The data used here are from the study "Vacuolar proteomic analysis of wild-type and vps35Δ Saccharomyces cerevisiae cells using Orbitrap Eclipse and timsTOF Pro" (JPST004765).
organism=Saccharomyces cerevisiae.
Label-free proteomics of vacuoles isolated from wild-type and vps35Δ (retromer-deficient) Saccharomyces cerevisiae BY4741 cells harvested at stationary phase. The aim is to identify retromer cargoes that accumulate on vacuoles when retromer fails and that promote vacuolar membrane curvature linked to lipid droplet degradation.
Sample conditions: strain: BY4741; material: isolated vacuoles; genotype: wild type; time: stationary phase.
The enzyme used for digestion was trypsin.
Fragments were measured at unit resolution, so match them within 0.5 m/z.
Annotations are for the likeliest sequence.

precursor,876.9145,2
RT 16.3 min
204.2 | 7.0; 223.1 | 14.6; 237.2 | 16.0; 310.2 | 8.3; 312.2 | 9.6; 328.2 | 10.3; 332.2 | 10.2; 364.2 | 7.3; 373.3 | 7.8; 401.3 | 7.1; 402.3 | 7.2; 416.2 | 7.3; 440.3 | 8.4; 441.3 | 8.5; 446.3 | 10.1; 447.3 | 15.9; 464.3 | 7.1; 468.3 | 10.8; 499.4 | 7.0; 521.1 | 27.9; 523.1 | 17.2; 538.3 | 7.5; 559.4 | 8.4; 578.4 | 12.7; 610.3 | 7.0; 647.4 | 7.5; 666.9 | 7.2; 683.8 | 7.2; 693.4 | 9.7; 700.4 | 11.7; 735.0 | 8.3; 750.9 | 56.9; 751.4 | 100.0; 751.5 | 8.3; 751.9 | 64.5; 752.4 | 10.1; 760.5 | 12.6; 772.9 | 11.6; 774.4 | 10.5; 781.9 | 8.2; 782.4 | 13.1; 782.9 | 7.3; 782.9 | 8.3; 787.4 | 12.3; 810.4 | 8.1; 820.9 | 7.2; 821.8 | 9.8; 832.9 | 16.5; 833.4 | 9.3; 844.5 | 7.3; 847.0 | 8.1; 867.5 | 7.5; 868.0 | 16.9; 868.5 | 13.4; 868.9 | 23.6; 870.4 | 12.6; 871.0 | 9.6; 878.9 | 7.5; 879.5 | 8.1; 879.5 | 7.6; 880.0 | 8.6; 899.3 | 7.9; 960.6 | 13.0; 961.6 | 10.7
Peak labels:
ion	m/z
y3	328.2
y7	700.4
y8	787.4
b2	237.2
b5	578.4
b6	693.4
y3-H2O	310.2
b3-H2O	332.2
p-H2O++	868.0
Interpretation: HVLLDDC(+57.02)LSAVDSHTA
Assignment confidence: 0.85
Other possibilities: something unlisted (0.15)
Modified residues: carbamidomethylation on C7
Molecular formula: C73H117N21O27S
Monoisotopic mass: 1751.8148 Da
Precursor error: -0.2 ppm
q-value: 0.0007
Neutral mass: 1751.814 Da
Peptide ends: one end was not made by the enzyme
Residues whose order the peaks leave open: H1-V2, L3-D5, C7-L8, A10-S13, H14-A16